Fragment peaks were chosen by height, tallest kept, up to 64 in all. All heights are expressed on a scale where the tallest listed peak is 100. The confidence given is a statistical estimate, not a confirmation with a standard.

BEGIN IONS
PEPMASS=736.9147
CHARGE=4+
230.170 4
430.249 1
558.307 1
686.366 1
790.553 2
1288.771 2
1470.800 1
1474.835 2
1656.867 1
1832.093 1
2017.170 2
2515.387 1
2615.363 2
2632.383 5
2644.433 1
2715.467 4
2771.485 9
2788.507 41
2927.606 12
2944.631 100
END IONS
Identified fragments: {"790.553": "y3 +GK[TMT6plex]K[TMT6plex]", "1288.771": "y8", "1474.835": "y10 +GE", "1832.093": "y11 +K[TMT6plex]", "2017.170": "y13 +GQ", "2515.387": "y18", "2644.433": "y19 +E", "430.249": "b2 +[TMT6plex]-AE", "558.307": "b4 +GA", "686.366": "b5 +Q", "1470.800": "b10", "1656.867": "b12 +GE", "2944.631": "p", "230.170": "cleaved tag"}
Possible identities:
1. [TMT6plex]-AEGAQNQGQK[TMT6plex]GEGAQNQGK[TMT6plex]K[TMT6plex] (90%)
Error: -0.0 ppm
Cleavages seen: 9 of 19
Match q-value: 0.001
Protein: Ribosome-binding protein 1 (RRBP1, Q9P2E9)
Neutral mass: 2943.630 Da
Residues the ladder does not order: G3-A4, N6-Q7, G8-Q9, G11-E12, G13-Q17, G18-K20

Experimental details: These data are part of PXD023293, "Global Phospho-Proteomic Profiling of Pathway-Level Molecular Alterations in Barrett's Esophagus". Organism(s): Homo sapiens. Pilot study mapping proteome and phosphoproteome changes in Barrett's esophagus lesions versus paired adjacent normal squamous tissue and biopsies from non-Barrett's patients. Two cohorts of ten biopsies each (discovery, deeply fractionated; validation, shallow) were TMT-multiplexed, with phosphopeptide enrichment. Sample conditions: material: esophageal biopsy; multiplexed: Barrett's esophagus, paired adjacent normal and non-Barrett's control biopsies. Proteins were digested with trypsin. Recorded on Q Exactive HF-X. Where isotope peaks gave a fragment's charge, it was converted to its singly charged m/z.